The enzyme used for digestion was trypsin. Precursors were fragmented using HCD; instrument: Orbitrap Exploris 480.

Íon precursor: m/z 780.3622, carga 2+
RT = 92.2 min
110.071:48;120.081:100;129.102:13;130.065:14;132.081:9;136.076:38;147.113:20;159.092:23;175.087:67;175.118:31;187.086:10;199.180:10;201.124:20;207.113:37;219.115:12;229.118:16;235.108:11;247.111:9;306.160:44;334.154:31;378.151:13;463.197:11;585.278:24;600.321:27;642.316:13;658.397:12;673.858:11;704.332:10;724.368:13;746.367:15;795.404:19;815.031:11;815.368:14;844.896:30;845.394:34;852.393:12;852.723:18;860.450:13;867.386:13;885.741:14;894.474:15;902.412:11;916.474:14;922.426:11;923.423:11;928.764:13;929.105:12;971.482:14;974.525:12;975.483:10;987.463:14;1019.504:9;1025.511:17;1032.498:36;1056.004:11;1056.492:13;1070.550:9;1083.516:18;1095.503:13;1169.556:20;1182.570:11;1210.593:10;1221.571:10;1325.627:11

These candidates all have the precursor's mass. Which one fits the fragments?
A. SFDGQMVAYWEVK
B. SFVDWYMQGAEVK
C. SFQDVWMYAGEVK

A

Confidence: 99%
What each peak is:
120.081 F immonium
129.102 y(1)-H2O
136.076 Y immonium
147.113 y(1)
159.092 W immonium
207.113 a(2)
235.108 b(2)
724.368 y(5)
795.404 y(6)
894.474 y(7)
1025.511 y(8)
1210.593 y(10)
1325.627 y(11)